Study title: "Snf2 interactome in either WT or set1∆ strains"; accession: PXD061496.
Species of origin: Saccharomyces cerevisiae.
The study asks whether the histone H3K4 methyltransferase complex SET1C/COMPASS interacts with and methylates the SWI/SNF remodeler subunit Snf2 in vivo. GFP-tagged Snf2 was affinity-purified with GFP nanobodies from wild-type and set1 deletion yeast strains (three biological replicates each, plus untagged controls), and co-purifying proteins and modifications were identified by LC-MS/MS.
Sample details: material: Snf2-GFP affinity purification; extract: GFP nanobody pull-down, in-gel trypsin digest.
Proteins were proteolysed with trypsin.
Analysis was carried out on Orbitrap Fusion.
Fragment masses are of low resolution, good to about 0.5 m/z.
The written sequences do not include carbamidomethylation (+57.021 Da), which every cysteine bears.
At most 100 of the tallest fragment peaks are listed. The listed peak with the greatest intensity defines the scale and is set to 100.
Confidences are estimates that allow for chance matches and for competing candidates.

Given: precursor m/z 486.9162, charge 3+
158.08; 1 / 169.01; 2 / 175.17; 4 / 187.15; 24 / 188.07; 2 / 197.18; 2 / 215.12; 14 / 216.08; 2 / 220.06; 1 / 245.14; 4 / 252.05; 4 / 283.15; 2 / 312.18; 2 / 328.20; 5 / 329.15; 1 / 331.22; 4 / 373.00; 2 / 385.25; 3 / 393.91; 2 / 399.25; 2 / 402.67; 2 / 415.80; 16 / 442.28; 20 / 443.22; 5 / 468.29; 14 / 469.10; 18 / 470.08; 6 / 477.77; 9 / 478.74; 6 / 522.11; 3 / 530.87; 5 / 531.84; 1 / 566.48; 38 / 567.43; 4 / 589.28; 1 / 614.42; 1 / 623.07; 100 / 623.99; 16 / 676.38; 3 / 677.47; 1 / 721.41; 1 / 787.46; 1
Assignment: DVLAQYHEAKER, 99%
Modified residues: none
Calculated monoisotopic mass: 1457.7263 Da
Intensity explained: 59%
Backbone bonds with an ion: 5 of 11
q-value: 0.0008
Protein's organism: Saccharomyces cerevisiae
Residues the ladder does not order: D1-V2, Q5-Y6, H7-E11
Fragment assignments: 175.17 is y1+, 385.25 is y6++, 530.87 is y8++, 566.48 is y9++, 623.07 is y10++, 415.80 is y10+++, 215.12 is b2+, 328.20 is b3+, 399.25 is b4+, 187.15 is a2+